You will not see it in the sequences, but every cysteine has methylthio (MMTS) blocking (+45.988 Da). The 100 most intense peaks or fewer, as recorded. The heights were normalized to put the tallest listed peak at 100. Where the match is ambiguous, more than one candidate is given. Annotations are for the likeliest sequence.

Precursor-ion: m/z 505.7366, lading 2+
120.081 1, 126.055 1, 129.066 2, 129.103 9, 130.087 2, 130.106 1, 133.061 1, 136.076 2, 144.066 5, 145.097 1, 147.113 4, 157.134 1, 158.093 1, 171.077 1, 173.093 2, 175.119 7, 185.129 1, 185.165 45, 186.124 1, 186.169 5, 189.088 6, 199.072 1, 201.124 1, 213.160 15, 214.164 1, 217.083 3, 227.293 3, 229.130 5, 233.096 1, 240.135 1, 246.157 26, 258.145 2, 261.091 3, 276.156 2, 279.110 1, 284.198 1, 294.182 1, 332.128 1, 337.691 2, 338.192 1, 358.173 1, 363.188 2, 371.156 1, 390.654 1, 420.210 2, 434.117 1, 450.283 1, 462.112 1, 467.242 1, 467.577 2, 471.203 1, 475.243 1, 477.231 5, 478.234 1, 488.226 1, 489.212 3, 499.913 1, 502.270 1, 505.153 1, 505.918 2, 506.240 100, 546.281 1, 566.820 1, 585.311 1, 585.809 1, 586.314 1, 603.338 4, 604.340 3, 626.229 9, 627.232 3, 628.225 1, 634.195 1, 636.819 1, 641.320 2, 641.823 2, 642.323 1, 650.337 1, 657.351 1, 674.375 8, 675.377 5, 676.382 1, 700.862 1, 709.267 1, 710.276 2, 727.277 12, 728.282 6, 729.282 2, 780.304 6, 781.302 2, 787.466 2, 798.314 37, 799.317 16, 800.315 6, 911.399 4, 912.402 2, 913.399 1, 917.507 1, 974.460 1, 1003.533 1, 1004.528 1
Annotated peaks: y1 147.11, y2 276.16, y3 363.19, y4 420.21, y5 477.23, y6 626.23, y7 727.28, y8 798.31, y9 911.40, b2 213.16, b3 284.20, y1-18 129.10, y1-17 130.09, y2-18 258.15, y7-18 709.27, y8-18 780.30, y8-18^2 390.65, a2 185.17, internal AT-28 145.10, internal IA-28 157.13, internal AT 173.09, internal IA 185.13, internal SE-28 189.09, internal SE-18 199.07, internal SE 217.08, y1-18+i 130.11, a2+i 186.17, b2+i 214.16, y5+i 478.23, y6+i 627.23, y7+i 728.28, y7+2i 729.28, y8-18+i 781.30, y8+i 799.32, y8+2i 800.32, y9+i 912.40, y9+2i 913.40
Proposed peptide: VIATCGGSEK (very strong)
Modifications: only the fixed ones
Formula: C40H71N11O15S2
Monoisotopic mass: 1009.4573 Da
Error: +1.4 ppm
Bonds covered: 9 of 9
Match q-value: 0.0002
Precursor neutral mass: 1009.459 Da
Order not fixed by the main ion series: none

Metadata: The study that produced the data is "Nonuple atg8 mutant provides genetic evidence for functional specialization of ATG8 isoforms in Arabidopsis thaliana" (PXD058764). The biological material was derived from Arabidopsis thaliana. The sample: strain: Col-0; material: seedlings, 7-day-old; extract: streptavidin pull-down of biotinylated proteins, on-bead trypsin digest. The digest was prepared with trypsin. Setup: Orbitrap Exploris 480, HCD.